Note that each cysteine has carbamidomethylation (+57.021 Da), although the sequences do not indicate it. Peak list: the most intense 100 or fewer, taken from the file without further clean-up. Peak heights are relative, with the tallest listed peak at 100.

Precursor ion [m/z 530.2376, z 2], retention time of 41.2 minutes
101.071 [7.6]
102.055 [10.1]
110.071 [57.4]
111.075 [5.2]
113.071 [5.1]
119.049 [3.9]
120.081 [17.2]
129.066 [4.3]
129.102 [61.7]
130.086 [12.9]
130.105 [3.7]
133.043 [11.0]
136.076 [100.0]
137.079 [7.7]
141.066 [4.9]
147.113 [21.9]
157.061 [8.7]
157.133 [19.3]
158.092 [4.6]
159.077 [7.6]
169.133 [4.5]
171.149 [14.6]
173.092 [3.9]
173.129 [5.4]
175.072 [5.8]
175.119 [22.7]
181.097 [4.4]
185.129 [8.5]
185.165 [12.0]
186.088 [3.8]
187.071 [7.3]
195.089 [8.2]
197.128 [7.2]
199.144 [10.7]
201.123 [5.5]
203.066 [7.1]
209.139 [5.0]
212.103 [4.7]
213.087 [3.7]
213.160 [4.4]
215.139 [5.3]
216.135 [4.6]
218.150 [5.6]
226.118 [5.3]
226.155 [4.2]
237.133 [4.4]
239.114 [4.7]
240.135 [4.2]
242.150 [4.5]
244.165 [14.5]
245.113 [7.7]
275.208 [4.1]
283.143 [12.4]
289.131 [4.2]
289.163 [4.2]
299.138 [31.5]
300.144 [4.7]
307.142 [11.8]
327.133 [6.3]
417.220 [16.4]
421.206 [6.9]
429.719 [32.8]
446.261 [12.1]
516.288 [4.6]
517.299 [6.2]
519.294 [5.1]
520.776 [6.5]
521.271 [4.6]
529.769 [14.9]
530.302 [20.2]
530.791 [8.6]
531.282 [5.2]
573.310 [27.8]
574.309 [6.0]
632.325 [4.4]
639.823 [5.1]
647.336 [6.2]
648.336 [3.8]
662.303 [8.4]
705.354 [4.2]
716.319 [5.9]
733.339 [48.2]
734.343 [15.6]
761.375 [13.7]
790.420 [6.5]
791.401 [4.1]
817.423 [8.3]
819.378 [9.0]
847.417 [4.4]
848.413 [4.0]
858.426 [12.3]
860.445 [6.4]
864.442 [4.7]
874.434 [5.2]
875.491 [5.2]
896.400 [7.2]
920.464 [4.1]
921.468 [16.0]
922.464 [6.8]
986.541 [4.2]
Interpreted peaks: y1 +R (175.119), y2 +N (289.163), y4 +GA (417.220), y5 +V (516.288), y6 +G (573.310), y7 +C (733.339), y8 +Y (896.400), b2 +YY (327.133), y1-NH3 (158.092), y7-NH3 (716.319), a2 (299.138), imm(C(cam)) (133.043), imm(Y) (136.076), imm(Y) M+1 (137.079), a2 M+1 (300.144), y6 M+1 (574.309), y7 M+1 (734.343)
Sequence: YYCGVGANR - 99%
Formula: C45H66N14O14S; Share of listed intensity explained: 30%; Bond coverage: 7 of 8; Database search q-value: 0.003; Specificity: one end was not made by the enzyme; Order not fixed by the main ion series: G6-A7

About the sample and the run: Source organism: Dreissena rostriformis bugensis. Sample details: material: digestive gland. The digest was prepared with trypsin. The spectra were recorded on Q Exactive HF-X.